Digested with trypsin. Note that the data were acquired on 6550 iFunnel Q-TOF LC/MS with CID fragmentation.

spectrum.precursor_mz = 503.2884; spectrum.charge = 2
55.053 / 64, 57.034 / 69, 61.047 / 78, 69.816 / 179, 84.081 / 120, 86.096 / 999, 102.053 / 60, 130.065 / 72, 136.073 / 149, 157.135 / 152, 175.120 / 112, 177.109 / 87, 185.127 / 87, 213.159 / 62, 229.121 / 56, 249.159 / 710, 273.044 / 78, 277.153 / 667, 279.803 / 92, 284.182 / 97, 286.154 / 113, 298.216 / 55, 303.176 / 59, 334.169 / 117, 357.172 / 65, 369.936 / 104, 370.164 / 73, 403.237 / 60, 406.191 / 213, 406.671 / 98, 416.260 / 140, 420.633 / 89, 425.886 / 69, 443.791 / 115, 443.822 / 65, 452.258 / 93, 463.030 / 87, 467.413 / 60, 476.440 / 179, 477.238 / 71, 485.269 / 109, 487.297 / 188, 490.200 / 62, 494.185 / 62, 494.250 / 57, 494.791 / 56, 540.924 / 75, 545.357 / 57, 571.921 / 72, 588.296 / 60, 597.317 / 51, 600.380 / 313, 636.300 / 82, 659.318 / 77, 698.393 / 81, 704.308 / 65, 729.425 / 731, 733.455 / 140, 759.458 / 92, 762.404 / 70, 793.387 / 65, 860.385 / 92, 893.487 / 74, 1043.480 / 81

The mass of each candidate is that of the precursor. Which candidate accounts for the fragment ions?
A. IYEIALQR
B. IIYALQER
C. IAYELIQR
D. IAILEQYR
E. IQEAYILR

Answer: A, IYEIALQR. b and y ions matched in the spectrum: 8 for A, 1 for B, 5 for C, 3 for D and 1 for E.

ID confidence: high, 99%
Peak identities: 86.096: imm L/I; 102.053: imm E; 136.073: imm Y; 175.120: y1; 185.127: internal IA; 249.159: a2; 277.153: b2; 286.154: y2-NH3; 303.176: y2; 406.191: b3; 416.260: y3; 487.297: y4; 600.380: y5; 729.425: y6